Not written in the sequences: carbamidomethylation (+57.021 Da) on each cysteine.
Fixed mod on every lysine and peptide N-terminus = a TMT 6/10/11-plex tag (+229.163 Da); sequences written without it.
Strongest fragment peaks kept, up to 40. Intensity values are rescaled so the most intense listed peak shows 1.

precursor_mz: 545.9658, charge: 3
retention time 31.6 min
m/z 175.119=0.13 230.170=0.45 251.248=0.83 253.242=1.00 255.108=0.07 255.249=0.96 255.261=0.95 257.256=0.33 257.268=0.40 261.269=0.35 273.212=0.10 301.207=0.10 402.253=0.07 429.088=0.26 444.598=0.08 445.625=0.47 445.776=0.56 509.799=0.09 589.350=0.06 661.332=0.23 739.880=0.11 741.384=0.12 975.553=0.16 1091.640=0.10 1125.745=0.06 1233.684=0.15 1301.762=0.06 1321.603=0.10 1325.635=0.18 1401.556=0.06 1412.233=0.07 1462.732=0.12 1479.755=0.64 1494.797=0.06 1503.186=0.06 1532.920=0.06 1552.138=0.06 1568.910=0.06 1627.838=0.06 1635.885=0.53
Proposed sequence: ATSGDKTNNNR - high, 90%
PTMs: only the fixed ones
Precursor error: +0.8 ppm
Explained intensity: 20%
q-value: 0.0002
Protein's organism: Cyprinodon variegatus
Residues the ladder does not order: S3-D5, T7-N8
Fragment matches:
  175.119 y1
  230.170 intact tag
  273.212 a1
  301.207 b1
  402.253 b2
  509.799 b6^2+
  661.332 b5
  975.553 y6
  1233.684 b8
  1635.885 precursor

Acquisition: The sample under study is from Cyprinodon variegatus. Conditions of this sample: run type: fraction series; material: liver; sex: male; TMT mix: 5 ethinyl estradiol 100 ng/L pools and 5 solvent control (DMSO) pools; time: 7 days exposure. Digestion protease: trypsin. Mass spectrometer: LTQ Orbitrap Elite.